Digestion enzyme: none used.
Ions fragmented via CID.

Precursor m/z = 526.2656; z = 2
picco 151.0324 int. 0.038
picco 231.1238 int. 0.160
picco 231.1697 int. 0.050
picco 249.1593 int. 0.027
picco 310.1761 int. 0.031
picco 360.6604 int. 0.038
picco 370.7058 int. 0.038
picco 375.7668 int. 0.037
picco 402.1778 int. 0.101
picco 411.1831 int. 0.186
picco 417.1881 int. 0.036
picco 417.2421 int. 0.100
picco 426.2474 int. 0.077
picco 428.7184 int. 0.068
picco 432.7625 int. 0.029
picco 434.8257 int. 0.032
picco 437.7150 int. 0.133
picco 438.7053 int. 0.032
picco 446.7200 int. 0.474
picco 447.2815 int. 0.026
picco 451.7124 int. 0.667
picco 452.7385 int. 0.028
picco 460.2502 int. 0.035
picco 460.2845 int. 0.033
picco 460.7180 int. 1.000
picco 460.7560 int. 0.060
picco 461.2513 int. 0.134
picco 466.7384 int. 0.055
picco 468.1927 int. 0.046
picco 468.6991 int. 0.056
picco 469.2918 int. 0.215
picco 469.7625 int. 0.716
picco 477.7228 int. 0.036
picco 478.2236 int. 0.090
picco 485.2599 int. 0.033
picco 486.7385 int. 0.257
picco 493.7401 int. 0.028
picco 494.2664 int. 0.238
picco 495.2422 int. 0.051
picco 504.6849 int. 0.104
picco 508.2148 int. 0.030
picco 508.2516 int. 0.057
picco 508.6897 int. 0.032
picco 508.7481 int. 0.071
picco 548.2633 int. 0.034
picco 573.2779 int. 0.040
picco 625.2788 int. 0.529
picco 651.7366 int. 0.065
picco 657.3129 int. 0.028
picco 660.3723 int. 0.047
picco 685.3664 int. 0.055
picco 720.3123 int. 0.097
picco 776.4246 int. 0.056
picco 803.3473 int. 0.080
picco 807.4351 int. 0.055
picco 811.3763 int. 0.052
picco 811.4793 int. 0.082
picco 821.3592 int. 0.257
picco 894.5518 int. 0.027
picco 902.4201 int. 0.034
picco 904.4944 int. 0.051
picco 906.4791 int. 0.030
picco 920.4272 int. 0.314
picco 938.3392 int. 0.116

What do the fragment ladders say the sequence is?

Precursor m/z 526.2656 at 2+ works out to 1050.517 Da neutral mass.

y series | from C-terminus | start H2O + H+ (19.018):
y2 231.1697: +212.1519 = possibly L/I + V
y? 660.3723: +429.2026 = a gap that this step does not resolve
y? 807.4351: +147.0628 = F
y? 904.4944: +97.0593 = P
Interval from the last y ion to the full peptide (MH+): 147.03 = M(+15.99)

b ions read from the N-terminal end; the starting point is a proton (1.007):
b? 548.2633: +547.2560 = a gap that this step does not resolve
b? 720.3123: +172.0490 = possibly D + G
b? 821.3592: +101.0469 = T
b? 920.4272: +99.0680 = V
(MH+ - H2O) less the final b ion: 113.09 = L/I

The complement of y 660.3723 lies 156.10 from b 548.2633: R

From these steps alone: M(ox)PFR(172.0490 Da)TVL. L stands for leucine or isoleucine, which have the same mass.

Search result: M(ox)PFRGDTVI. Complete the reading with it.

172.0490 Da is GD, whose residues add up to 172.048.
The whole peptide comes to 1050.517 Da, against 1050.517 measured.

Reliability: almost certain
Ion assignments: 231.1697 [y2]; 360.6604 [b6^2]; 402.1778 [b7-18^2]; 411.1831 [b7^2]; 451.7124 [b8-18^2]; 460.7180 [b8^2]; 494.2664 [precursor-64^2]; 548.2633 [b4]; 573.2779 [int(PFRGD)]; 660.3723 [y6]; 720.3123 [b6]; 803.3473 [b7-18]; 807.4351 [y7]; 821.3592 [b7]; 902.4201 [b8-18]; 904.4944 [y8]; 920.4272 [b8]